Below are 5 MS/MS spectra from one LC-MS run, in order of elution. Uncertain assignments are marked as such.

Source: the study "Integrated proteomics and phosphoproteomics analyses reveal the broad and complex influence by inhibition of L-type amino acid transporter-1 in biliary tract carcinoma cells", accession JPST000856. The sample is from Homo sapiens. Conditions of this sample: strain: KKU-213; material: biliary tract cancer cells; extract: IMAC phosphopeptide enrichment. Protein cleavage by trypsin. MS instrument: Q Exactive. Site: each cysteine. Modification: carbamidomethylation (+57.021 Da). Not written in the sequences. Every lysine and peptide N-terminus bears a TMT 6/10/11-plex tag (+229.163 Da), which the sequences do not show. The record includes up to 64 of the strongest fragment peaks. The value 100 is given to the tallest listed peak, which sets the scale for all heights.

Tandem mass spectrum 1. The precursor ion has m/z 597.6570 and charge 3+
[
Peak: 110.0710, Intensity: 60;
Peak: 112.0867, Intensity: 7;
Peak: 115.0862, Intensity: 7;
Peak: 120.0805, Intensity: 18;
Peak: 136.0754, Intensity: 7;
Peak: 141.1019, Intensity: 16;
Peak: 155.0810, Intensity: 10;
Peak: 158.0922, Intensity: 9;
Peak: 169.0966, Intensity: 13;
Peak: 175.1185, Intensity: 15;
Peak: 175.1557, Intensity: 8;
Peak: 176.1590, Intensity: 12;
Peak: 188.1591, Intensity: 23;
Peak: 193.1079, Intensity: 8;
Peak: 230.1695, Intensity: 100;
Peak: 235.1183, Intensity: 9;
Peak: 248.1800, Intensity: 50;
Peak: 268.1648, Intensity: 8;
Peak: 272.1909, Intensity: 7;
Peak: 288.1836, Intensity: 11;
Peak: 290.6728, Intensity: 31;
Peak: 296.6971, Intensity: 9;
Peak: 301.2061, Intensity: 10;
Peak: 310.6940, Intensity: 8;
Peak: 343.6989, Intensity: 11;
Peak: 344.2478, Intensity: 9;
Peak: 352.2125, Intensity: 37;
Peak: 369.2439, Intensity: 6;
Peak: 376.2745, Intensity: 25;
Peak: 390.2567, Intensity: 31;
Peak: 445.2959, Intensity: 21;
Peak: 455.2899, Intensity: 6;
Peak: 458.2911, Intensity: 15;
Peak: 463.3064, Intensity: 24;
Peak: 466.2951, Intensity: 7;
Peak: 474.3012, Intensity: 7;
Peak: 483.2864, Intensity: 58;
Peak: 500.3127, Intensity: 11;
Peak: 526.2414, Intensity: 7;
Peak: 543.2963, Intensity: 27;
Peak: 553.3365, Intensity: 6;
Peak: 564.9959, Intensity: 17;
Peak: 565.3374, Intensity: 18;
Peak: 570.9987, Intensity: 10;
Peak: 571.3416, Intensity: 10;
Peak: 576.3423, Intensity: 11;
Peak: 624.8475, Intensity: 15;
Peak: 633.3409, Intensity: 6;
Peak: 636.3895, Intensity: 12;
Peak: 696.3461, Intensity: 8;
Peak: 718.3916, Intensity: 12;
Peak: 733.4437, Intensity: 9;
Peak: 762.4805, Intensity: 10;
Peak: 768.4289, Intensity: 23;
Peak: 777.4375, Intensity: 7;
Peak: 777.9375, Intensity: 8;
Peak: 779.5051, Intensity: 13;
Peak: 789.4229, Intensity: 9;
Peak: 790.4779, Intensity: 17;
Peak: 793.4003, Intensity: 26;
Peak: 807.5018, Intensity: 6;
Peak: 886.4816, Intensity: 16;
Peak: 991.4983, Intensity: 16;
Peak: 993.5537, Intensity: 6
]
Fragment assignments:
* 376.2745 = y1
* 463.3064 = y2
* 500.3127 = b2
* 807.5018 = b5
* 445.2959 = y2-H2O
* 718.3916 = y5-H3PO4
* 789.4229 = y6-H3PO4
* 886.4816 = y7-H3PO4
* 483.2864 = b2-NH3
* 290.6728 = b3-NH3++
* 790.4779 = b5-NH3
* 779.5051 = a5
* 564.9959 = precursor-H3PO4+++
* 112.0867 = immonium R-NH3
* 230.1695 = intact tag
Rank 1: NRPPLPAGT[Phospho]N[Deamidated]SK (55%)

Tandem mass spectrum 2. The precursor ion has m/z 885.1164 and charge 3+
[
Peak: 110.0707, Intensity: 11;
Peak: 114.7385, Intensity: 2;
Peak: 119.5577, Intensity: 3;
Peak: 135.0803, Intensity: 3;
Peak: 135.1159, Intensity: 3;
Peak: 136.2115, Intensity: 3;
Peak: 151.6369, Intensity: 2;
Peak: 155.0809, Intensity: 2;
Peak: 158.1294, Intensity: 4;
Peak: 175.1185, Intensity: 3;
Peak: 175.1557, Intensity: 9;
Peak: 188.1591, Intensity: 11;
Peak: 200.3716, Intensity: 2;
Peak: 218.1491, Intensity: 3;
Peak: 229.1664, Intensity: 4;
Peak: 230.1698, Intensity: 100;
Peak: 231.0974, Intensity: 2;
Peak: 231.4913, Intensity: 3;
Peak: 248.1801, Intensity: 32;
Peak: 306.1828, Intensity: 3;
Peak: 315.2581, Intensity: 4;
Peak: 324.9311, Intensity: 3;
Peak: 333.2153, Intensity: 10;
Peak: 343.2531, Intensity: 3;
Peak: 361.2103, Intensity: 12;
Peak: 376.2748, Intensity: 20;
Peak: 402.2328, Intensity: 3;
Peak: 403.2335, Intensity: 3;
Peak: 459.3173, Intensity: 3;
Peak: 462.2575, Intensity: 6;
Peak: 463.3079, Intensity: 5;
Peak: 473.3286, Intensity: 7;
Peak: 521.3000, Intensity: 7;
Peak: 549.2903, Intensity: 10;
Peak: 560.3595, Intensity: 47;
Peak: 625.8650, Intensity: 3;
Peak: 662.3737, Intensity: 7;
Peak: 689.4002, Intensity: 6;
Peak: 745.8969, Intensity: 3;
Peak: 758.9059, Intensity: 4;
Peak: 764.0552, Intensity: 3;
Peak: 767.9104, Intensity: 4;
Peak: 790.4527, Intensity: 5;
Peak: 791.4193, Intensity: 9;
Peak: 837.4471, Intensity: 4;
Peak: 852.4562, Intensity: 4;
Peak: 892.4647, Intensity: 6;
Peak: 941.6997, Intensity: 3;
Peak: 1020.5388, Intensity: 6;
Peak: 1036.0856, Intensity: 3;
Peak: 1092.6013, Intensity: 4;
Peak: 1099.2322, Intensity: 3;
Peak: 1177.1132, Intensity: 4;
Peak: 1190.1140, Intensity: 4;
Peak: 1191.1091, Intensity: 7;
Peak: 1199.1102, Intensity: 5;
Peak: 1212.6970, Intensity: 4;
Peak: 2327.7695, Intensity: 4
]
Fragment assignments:
* 376.2748 = y1
* 463.3079 = y2
* 560.3595 = y3
* 689.4002 = y4
* 790.4527 = y5
* 1020.5388 = y7
* 361.2103 = b1
* 462.2575 = b2
* 549.2903 = b3
* 662.3737 = b4
* 791.4193 = b5
* 892.4647 = b6
* 767.9104 = b10-H3PO4++
* 333.2153 = a1
* 521.3000 = a3
* 230.1698 = intact tag
Rank 1: MTSLETKTS[Phospho]DTETEPSK with an M+1 precursor (55%); MTSLETKT[Phospho]SDTETEPSK with an M+1 precursor (40%)
These differ only in where the modification sits.
Protein's organism: Homo sapiens

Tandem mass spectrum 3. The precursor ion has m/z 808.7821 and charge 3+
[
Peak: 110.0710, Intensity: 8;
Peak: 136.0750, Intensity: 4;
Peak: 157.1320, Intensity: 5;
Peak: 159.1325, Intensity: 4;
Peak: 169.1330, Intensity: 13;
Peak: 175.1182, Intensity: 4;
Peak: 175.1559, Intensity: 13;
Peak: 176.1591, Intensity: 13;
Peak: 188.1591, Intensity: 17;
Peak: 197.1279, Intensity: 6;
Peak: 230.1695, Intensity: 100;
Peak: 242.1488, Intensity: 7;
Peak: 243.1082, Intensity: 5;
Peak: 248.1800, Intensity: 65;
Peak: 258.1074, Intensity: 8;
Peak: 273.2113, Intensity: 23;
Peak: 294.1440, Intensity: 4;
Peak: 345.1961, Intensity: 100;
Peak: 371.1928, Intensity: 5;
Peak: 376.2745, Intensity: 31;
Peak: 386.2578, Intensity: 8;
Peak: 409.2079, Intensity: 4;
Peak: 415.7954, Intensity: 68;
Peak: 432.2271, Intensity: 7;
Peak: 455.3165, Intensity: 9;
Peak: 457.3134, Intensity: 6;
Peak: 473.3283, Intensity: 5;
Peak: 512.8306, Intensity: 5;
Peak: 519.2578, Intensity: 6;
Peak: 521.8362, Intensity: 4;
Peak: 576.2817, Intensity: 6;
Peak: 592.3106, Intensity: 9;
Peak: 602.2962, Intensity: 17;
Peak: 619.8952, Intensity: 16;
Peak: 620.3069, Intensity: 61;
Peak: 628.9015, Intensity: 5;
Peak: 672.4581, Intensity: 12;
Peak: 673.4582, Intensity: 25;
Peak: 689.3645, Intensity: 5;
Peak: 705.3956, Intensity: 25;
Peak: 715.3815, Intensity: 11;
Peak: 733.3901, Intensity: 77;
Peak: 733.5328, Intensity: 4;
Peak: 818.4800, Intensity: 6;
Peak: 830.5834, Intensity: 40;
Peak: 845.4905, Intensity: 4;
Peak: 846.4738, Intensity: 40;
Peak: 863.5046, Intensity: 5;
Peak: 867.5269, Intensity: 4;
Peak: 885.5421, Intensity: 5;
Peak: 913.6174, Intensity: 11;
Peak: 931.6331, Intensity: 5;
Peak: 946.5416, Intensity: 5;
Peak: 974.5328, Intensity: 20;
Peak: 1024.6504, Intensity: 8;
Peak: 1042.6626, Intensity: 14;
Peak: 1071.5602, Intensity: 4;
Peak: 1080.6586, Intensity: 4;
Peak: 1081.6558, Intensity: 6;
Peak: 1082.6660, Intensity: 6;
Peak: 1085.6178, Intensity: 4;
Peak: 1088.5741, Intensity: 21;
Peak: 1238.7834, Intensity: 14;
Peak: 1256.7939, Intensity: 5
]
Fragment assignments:
* 376.2745 = y1
* 733.5328 = y2
* 830.5834 = y3
* 415.7954 = y3++
* 931.6331 = y4
* 1256.7939 = y7
* 628.9015 = y7++
* 345.1961 = b1
* 913.6174 = y4-H2O
* 457.3134 = y4-H2O++
* 1042.6626 = y5-H2O
* 521.8362 = y5-H2O++
* 1238.7834 = y7-H2O
* 619.8952 = y7-H2O++
* 602.2962 = b4-H3PO4
* 715.3815 = b5-H3PO4
* 230.1695 = intact tag
Rank 1: N[Deamidated]S[Phospho]STIIQNPVETPKK (30%); NSSTIIQNPVET[Phospho]PKK with an M+1 precursor (20%)

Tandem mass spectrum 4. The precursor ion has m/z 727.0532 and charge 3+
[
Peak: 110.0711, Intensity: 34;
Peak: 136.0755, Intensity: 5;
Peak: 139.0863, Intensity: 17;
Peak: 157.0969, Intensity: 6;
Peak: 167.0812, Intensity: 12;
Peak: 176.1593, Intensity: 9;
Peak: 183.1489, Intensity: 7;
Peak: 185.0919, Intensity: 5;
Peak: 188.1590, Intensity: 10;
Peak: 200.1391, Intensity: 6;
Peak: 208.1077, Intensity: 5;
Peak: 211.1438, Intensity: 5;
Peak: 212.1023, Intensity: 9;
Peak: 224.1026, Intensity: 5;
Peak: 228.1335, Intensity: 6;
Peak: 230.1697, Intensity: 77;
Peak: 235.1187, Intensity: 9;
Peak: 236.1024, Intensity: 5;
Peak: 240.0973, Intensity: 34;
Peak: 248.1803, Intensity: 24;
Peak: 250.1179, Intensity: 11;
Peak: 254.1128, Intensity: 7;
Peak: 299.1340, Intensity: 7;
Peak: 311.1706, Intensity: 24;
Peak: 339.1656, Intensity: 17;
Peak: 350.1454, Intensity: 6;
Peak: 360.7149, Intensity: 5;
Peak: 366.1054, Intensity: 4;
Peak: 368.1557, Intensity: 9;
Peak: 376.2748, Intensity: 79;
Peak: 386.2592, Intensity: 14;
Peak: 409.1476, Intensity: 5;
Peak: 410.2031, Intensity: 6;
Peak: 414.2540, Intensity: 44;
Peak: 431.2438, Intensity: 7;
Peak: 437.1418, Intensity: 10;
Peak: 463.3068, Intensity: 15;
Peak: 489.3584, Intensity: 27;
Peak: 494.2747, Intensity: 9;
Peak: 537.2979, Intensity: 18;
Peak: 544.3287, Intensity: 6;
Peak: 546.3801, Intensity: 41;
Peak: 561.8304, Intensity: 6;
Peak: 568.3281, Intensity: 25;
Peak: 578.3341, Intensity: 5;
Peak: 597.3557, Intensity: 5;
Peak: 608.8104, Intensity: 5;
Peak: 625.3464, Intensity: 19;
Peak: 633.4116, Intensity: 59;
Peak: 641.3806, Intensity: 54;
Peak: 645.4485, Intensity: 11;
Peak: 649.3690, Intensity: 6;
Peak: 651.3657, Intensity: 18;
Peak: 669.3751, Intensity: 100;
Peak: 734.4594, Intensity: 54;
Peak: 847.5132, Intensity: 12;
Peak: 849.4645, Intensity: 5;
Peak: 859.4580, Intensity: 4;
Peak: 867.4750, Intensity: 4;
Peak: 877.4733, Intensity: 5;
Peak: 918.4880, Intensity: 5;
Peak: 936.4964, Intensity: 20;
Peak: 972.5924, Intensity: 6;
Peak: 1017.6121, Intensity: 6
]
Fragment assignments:
* 376.2748 = y1
* 489.3584 = y2
* 546.3801 = y3
* 633.4116 = y4
* 734.4594 = y5
* 414.2540 = b2
* 568.3281 = b4
* 669.3751 = b5
* 867.4750 = b7
* 651.3657 = b5-H2O
* 849.4645 = b7-H2O
* 936.4964 = b8-H3PO4
* 386.2592 = a2
* 641.3806 = a5
* 157.0969 = SP-CO internal
* 167.0812 = SP-H2O internal
* 185.0919 = SP internal
* 200.1391 = NL-CO internal
* 228.1335 = NL internal
* 299.1340 = PSN internal
* 366.1054 = PTS[Phospho] internal
* 230.1697 = intact tag
Rank 1: PSPGTPTS[Phospho]PSNLTSGLK (90%); PSPGTPTSPS[Phospho]NLTSGLK (10%)
These differ only in where the modification sits.
Intensity explained: 61%
Bonds covered: 9 of 16
Protein's organism: Homo sapiens
Residues whose order the peaks leave open: P1-S2, P3-G4, P6-T7, S8-L12

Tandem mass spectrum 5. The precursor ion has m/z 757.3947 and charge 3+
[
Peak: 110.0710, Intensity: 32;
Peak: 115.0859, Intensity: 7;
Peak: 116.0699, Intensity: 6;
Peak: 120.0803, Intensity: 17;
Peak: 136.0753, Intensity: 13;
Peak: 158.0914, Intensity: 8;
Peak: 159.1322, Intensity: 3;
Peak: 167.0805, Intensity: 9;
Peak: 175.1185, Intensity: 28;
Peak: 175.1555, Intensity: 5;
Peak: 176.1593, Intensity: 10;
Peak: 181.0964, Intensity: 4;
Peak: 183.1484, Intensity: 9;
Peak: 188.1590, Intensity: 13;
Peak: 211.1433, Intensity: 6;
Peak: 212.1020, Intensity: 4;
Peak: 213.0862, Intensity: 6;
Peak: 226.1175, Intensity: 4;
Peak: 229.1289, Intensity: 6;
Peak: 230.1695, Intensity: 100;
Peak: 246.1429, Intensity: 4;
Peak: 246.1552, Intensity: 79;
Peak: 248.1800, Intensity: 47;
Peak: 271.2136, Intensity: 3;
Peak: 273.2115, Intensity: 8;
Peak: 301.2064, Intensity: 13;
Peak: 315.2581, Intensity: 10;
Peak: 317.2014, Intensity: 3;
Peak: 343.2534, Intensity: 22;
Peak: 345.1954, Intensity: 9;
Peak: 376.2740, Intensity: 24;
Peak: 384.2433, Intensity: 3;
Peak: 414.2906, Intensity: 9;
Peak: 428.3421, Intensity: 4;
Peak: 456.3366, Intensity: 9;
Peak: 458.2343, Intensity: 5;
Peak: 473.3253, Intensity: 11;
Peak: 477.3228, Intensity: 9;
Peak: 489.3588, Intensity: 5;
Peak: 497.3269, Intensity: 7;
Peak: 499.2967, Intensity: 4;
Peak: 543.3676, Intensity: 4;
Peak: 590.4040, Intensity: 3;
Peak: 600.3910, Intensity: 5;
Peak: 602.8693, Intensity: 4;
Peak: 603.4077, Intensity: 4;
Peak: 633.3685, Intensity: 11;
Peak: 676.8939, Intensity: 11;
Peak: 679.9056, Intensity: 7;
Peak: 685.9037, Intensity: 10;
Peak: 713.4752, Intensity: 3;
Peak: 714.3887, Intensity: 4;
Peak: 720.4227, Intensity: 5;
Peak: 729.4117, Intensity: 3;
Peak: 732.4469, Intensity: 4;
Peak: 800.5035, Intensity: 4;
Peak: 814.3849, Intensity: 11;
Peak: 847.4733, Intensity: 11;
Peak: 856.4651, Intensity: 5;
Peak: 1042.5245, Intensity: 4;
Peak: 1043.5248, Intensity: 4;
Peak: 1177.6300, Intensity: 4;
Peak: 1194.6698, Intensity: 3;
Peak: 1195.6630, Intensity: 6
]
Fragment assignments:
* 175.1185 = y1
* 246.1552 = y2
* 181.0964 = y3++
* 458.2343 = y4
* 814.3849 = y7
* 343.2534 = b1
* 456.3366 = b2
* 603.4077 = b3
* 732.4469 = b4
* 847.4733 = b5
* 602.8693 = b6++
* 158.0914 = y1-NH3
* 229.1289 = y2-NH3
* 679.9056 = b8-H3PO4++
* 315.2581 = a1
* 428.3421 = a2
* 120.0803 = immonium F
* 230.1695 = intact tag
Rank 1: LIFEDKAT[Phospho]PCVPN[Deamidated]AR (90%)
Intensity explained: 47%
Bonds covered: 11 of 14
Protein's organism: Homo sapiens
Residues whose order the peaks leave open: A7-T8, P9-V11